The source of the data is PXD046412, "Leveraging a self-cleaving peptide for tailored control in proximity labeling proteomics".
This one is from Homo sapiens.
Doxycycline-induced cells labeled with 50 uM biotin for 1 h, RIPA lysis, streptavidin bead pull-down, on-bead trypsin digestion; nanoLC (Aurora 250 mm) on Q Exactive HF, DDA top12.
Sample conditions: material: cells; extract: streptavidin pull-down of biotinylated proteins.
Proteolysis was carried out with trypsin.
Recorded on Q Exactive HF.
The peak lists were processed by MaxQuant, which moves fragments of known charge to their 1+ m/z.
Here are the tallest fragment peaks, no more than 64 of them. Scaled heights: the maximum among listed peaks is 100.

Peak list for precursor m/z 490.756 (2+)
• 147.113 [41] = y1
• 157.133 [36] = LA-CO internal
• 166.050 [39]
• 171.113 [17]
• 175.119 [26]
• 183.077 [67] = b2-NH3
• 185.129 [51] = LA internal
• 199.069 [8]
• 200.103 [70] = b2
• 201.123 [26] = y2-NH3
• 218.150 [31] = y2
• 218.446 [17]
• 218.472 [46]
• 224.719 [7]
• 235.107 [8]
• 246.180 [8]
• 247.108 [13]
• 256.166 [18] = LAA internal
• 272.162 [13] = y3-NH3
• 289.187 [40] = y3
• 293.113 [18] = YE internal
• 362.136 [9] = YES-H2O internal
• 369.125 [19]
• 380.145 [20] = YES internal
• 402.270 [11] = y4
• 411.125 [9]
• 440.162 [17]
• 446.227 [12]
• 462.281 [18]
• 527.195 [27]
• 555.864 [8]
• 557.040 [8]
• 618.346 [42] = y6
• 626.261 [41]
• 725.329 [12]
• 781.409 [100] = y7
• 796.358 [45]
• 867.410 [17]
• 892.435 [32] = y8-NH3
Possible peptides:
  AQYESLAAK (90%)
  AQYESIAAK (10%)
Mods: none; Molecular formula: C43H69N11O15; Calculated mass: 979.4975 Da; Backbone bonds with an ion: 6 of 8; Measured neutral mass: 979.497 Da